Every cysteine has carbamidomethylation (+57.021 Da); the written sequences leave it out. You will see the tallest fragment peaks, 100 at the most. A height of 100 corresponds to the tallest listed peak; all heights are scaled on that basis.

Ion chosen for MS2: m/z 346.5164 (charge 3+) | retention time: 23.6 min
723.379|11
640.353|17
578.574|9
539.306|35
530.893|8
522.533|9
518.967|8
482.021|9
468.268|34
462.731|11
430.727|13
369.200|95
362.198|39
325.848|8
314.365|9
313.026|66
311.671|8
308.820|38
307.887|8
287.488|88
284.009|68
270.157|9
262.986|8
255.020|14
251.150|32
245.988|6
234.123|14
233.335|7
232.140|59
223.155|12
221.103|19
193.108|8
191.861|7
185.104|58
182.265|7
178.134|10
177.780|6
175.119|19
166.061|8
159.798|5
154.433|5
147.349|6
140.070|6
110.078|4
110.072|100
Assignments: y1 +R (175.119), y2 +G (232.140), y3 +H (369.200), y3(2+) (185.104), y4 +V (468.268), y5 +A (539.306), y5(2+) (270.157), y6 +T (640.353), y8(2+) +HM[Oxidation] (462.731), y8(3+) (308.820), b2 +LH (251.150), y6-H2O(2+) (311.671), y8-CH4SO(2+) (430.727), a2 (223.155), H immonium (110.072)
Possible peptides: {"LHM[Oxidation]TAVHGR": "near certain"}
Theoretical neutral mass: 1036.5236 Da
Precursor mass error: +3.6 ppm
Bond coverage: 8 of 8
Neutral mass: 1036.527 Da

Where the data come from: Taxon: Homo sapiens. Acquired with HCD fragmentation.